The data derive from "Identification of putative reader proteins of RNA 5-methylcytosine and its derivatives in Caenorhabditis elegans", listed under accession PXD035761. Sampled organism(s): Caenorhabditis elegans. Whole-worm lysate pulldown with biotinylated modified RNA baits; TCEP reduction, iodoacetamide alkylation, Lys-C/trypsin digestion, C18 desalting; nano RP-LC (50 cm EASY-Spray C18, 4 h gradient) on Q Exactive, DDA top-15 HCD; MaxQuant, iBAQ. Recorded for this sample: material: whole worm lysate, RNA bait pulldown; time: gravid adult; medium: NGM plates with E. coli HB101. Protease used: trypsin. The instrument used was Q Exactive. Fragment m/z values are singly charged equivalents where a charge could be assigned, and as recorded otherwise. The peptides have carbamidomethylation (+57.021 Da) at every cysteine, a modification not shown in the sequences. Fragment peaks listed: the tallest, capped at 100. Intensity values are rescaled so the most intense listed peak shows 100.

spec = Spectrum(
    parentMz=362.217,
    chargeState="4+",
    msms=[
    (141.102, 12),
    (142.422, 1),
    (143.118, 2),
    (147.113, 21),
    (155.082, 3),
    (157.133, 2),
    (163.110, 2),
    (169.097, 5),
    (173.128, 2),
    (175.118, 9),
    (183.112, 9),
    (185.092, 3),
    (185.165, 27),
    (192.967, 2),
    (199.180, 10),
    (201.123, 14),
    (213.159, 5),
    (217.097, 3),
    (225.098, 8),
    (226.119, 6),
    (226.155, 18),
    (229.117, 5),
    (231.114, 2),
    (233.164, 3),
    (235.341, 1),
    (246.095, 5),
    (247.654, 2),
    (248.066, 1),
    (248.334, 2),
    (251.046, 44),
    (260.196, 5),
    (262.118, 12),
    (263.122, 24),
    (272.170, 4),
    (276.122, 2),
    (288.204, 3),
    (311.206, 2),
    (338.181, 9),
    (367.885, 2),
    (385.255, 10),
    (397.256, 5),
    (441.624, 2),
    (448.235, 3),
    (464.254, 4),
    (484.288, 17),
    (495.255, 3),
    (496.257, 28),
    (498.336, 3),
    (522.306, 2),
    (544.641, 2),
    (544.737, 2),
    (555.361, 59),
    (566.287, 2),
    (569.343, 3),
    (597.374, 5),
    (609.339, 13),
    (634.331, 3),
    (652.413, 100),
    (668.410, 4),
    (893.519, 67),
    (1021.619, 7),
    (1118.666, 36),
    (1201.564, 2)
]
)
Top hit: VLDPKPQALSHIK - 0.99
Elemental formula: C66H112N18O18
Monoisotopic mass: 1444.8402 Da
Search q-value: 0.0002
Protein match: Leucine--tRNA ligase (lars-1, Q09996)
Taxon: Caenorhabditis elegans
Order not fixed by the main ion series: V1-L2, P6-Q7
Peak assignments:
y1 147.113
y2 260.196
y3 397.256
y4 484.288
y5 597.374
y6 668.410
y8 893.519
y9 1021.619
y10 1118.666
b2 213.159
a2 185.165
LSH internal 338.181
PKPQA internal 522.306
PQALSH internal 634.331